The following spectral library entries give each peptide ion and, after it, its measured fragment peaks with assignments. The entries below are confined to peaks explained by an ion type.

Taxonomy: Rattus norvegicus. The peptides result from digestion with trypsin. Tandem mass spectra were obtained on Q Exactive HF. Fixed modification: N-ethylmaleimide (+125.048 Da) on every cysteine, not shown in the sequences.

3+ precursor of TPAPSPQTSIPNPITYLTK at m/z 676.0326
[147.112,81] y1
[183.148,165] int. IP-CO
[184.107,185] int. PN-CO
[211.143,117] int. IP
[212.102,737] int. PN
[226.118,162] int. PQ
[248.159,112] y2
[294.179,78] int. PIT-H2O
[309.154,161] int. PNP
[312.190,93] int. PIT
[327.164,87] int. PQT
[410.202,84] int. PSPQ
[418.249,132] y7 2+
[454.228,228] b5
[475.256,109] int. PITY
[523.797,134] y9 2+
[524.303,206] y4
[588.339,95] int. PITYL
[625.354,256] y5
[679.340,189] b7
[686.346,92] int. PNPITY
[738.440,101] y6
[762.380,116] b8-H2O
[835.490,999] y7
[849.405,360] b9-H2O
[867.412,119] b9
[949.536,135] y8
[962.490,178] b10-H2O
[980.503,158] b10
[1046.585,652] y9
Confidence: almost certain